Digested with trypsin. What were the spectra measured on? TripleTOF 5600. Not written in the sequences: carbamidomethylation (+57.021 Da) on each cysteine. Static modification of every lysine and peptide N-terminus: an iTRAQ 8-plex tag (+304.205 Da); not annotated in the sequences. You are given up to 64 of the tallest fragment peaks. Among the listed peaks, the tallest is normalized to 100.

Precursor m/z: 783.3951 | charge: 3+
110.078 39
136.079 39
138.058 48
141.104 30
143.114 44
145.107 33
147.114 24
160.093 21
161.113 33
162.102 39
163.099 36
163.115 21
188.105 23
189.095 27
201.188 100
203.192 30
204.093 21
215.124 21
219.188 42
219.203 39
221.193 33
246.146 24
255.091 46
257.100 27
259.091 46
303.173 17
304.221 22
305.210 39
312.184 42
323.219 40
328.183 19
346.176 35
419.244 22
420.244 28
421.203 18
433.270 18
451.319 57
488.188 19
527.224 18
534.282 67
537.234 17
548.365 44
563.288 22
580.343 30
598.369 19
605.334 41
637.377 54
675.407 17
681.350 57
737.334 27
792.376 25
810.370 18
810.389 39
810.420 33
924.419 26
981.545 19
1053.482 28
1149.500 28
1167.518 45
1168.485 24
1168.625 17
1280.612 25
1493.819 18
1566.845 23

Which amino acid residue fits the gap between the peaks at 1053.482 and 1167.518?
Delta = 114.036; match: asparagine (N) (residue mass 114.043).

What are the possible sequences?
NDFENENISGSSLGEK (very strong, 99%)

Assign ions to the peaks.
305.210 (whole tag), 451.319 (y(1)+), 534.282 (b(2)+), 637.377 (y(3)+), 681.350 (b(3)+), 792.376 (b(4)-H2O+), 810.389 (b(4)+), 924.419 (b(5)+), 981.545 (y(7)+), 1053.482 (b(6)+), 1149.500 (b(7)-H2O+), 1167.518 (b(7)+), 1280.612 (b(8)+)